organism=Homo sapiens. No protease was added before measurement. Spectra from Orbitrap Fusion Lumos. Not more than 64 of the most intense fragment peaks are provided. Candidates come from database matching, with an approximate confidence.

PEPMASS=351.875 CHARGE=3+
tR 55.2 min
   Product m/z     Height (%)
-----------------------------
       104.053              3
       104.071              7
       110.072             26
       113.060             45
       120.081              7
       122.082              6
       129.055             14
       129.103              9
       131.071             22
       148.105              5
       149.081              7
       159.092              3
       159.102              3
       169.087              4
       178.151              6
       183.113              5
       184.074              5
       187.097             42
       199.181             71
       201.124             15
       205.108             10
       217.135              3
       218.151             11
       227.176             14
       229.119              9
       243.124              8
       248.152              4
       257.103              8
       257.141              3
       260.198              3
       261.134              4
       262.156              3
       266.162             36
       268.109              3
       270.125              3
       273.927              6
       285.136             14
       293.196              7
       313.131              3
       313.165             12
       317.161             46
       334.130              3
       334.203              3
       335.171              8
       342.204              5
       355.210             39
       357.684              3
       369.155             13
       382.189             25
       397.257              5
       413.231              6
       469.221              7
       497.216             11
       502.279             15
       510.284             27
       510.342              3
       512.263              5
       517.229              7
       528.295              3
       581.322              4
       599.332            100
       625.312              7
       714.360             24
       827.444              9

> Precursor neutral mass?
A neutral mass of 1052.603 Da follows from (m/z − 1.00728) × 3.

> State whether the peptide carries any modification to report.
Negative.

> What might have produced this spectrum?
#1 ILIDPFHKA, probability 99%

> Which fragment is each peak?
110.072: imm. H | 120.081: imm. F | 199.181: a2 | 201.124: y2-NH3 | 218.151: y2 | 227.176: b2 | 342.204: internal LID | 355.210: y3 | 357.684: y6(2+) | 382.189: internal PFH | 413.231: internal FHK | 497.216: internal DPFH | 502.279: y4 | 510.284: internal PFHK | 599.332: y5 | 714.360: y6 | 827.444: y7

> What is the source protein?
Large ribosomal subunit protein eL15 (RPL15, P61313), residues 133 to 141.